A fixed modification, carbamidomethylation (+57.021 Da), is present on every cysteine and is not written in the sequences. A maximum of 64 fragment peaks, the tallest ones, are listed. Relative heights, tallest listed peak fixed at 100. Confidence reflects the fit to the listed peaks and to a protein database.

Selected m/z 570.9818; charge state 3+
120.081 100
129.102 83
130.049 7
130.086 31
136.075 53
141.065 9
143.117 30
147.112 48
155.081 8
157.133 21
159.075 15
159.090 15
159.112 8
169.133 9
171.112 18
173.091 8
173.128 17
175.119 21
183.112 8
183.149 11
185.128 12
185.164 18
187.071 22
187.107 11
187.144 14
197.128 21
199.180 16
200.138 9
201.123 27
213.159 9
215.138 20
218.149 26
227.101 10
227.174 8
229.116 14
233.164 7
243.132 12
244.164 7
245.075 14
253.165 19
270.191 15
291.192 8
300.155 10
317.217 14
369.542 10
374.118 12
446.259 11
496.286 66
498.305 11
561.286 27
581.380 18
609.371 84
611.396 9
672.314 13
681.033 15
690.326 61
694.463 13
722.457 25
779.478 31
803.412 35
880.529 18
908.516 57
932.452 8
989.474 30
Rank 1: LRPEILGEIQ(+0.98)EDVAK [confident]
PTMs: deamidation on Q10 | Chemical formula: C75H127N19O26 | Explained intensity: 66% | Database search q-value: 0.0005 | Observed mass: 1709.924 Da
Identified fragments:
147.112	y1
218.149	y2
317.217	y3
159.112	y3^2+
561.286	y5
690.326	y6
803.412	y7
932.452	y8
989.474	y9
270.191	b2
496.286	b4
609.371	b5
722.457	b6
779.478	b7
908.516	b8
129.102	y1-H2O
130.086	y1-NH3
200.138	y2-H2O
201.123	y2-NH3
672.314	y6-H2O
253.165	b2-NH3
175.119	b3-H2O^2+
694.463	a6
143.117	LG-CO internal
159.075	GE-CO internal
171.112	LG internal
187.071	GE internal
199.180	IL-CO internal
215.138	EI-CO internal
227.101	PE internal
227.174	IL internal
243.132	EI internal
245.075	ED internal
300.155	LGE internal
374.118	Q(+0.98)ED internal

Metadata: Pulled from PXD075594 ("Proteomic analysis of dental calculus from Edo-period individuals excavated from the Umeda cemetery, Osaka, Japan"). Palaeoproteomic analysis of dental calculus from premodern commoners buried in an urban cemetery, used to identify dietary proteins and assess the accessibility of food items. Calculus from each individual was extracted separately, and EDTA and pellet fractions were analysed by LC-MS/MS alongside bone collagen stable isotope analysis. Experimental condition: organism: Homo sapiens; material: dental calculus (archaeological). Enzymatic digestion was performed using trypsin. The fragmentation method was HCD, and the measurements were made on Q Exactive Plus.